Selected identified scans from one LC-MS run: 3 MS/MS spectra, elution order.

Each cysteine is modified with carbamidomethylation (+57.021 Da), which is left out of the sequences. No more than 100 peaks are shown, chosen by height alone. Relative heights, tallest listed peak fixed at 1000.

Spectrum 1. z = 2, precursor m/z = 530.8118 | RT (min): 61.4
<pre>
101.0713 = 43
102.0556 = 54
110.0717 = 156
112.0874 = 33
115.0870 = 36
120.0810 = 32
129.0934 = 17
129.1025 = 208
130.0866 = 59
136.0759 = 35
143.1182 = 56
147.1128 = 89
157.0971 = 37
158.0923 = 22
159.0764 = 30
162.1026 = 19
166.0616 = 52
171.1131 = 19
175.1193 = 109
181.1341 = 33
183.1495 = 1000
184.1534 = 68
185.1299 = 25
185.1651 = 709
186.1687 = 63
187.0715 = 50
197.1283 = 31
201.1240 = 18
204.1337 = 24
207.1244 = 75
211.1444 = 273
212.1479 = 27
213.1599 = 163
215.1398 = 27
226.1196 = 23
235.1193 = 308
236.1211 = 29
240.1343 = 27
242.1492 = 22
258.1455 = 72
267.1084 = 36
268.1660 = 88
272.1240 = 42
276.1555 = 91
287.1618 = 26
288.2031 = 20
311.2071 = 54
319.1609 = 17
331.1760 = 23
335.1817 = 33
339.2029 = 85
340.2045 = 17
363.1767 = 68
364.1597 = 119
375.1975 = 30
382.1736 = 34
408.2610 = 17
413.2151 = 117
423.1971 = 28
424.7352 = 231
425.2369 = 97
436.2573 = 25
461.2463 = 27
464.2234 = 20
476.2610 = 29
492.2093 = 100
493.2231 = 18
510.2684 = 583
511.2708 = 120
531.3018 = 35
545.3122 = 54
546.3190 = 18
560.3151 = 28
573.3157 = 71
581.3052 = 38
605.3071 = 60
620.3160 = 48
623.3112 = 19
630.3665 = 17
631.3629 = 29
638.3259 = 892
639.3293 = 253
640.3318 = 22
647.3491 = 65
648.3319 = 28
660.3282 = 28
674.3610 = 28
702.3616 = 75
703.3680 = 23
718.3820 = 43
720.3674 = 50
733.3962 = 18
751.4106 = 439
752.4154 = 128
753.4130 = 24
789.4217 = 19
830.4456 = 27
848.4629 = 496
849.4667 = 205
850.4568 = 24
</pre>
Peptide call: IVPLGAPHEK
Match confidence: almost certain
Other possibilities: none
Peak assignments: 102.0556 [E immonium], 110.0717 [H immonium], 129.1025 [y1-H2O], 130.0866 [y1-NH3], 143.1182 [int. LG-CO], 147.1128 [y1], 171.1131 [int. LG], 183.1495 [int. PL-CO], 184.1534 [int. PL-CO isotope], 185.1651 [a2], 186.1687 [a2 isotope], 197.1283 [int. VP], 207.1244 [int. PH-CO], 211.1444 [int. PL], 212.1479 [int. PL isotope], 213.1599 [b2], 226.1196 [int. GAP], 235.1193 [int. PH], 236.1211 [int. PH isotope], 242.1492 [int. LGA], 258.1455 [y2-H2O], 267.1084 [int. HE], 268.1660 [int. PLG], 276.1555 [y2], 339.2029 [int. PLGA], 340.2045 [int. PLGA isotope], 363.1767 [int. GAPH], 364.1597 [int. PHE], 413.2151 [y3], 424.7352 [y8^2], 425.2369 [y8^2 isotope], 436.2573 [int. PLGAP], 510.2684 [y4], 511.2708 [y4 isotope], 573.3157 [int. PLGAPH], 581.3052 [y5], 620.3160 [y6-H2O], 638.3259 [y6], 639.3293 [y6 isotope], 640.3318 [y6 2nd isotope], 733.3962 [y7-H2O], 751.4106 [y7], 752.4154 [y7 isotope], 753.4130 [y7 2nd isotope], 830.4456 [y8-H2O], 848.4629 [y8], 849.4667 [y8 isotope]
Likely also present: GVDAASVAGTGR (2+), giving 157.0971 [b2], 175.1193 [y1], 272.1240 [b3], 461.2463 [y5], 560.3151 [y6], 647.3491 [y7], 718.3820 [y8], 789.4217 [y9]

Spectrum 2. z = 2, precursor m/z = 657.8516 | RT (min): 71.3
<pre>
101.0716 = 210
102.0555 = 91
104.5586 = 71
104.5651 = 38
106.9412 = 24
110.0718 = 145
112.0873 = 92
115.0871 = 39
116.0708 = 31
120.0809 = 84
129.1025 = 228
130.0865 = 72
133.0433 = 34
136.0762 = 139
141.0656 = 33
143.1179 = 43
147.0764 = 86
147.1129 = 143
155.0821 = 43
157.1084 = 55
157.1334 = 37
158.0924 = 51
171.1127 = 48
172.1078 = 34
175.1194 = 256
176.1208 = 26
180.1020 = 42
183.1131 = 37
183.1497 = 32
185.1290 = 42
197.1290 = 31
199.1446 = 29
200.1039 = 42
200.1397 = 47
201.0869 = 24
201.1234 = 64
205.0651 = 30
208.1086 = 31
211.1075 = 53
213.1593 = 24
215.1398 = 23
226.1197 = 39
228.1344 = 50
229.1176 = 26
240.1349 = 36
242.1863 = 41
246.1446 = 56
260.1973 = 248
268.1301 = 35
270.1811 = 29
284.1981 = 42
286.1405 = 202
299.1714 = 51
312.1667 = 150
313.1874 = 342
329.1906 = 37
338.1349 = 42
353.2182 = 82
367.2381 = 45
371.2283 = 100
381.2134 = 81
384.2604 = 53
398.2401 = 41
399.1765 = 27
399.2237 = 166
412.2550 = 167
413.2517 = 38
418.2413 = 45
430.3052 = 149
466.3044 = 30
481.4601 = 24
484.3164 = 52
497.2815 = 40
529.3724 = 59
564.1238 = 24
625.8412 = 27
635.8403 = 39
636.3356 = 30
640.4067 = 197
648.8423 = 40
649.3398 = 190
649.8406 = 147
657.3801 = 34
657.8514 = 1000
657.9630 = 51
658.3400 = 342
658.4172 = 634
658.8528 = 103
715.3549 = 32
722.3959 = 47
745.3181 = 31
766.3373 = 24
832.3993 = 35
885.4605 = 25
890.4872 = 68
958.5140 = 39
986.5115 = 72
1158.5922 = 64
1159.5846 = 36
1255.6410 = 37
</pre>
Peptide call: RGCEVLVATPGR
Match confidence: highly likely
Other possibilities: none
Peak assignments: 102.0555 [E immonium], 112.0873 [R-NH3 immonium], 133.0433 [C(cam) immonium], 157.1084 [y1-H2O], 158.0924 [y1-NH3], 175.1194 [y1], 176.1208 [y1 isotope], 312.1667 [y3-NH3], 329.1906 [y3], 398.2401 [y8-NH3^2], 648.8423 [precursor-H2O^2], 649.3398 [precursor-NH3^2], 649.8406 [precursor-NH3^2 isotope], 657.8514 [precursor^2], 715.3549 [b6], 885.4605 [b8], 958.5140 [a9], 986.5115 [b9], 1158.5922 [y11]

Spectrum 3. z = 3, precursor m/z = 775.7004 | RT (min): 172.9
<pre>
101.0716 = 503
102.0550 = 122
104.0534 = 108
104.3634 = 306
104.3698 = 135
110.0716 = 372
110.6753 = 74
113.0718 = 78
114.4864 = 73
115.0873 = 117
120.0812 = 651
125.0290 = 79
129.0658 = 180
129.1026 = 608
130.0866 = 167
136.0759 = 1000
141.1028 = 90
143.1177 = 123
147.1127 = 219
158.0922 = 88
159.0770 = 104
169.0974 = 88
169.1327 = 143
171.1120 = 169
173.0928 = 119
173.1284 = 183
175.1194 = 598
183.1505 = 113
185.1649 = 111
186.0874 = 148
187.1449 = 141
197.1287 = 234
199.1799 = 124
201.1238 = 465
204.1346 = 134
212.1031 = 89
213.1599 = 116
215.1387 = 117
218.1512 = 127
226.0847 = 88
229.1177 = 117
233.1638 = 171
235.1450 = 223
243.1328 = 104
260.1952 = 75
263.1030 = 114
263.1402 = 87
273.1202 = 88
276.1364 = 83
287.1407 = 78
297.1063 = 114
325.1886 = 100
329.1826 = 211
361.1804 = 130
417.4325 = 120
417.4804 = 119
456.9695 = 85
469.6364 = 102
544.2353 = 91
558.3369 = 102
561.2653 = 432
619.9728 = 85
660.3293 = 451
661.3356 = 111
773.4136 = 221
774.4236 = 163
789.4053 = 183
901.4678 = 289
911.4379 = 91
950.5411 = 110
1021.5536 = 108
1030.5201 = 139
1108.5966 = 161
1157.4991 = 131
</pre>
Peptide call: M[+15.9949]KNESSTTTADLEQLVAEADR
Match confidence: highly likely
Other possibilities: none
Peak assignments: 101.0716 [Q immonium], 102.0550 [E immonium], 104.0534 [M immonium], 158.0922 [y1-NH3], 175.1194 [y1], 273.1202 [y2-NH3], 276.1364 [b2], 361.1804 [y3], 544.2353 [y5-NH3], 561.2653 [y5], 660.3293 [y6], 661.3356 [y6 isotope], 773.4136 [y7], 774.4236 [y7 isotope], 901.4678 [y8], 1030.5201 [y9]

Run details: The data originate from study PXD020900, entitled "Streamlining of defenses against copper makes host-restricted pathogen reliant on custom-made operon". Source species: Bordetella bronchiseptica. The sample: material: cells; medium: Stainer-Scholte medium. The sample was digested using trypsin. Source instrument: Q Exactive.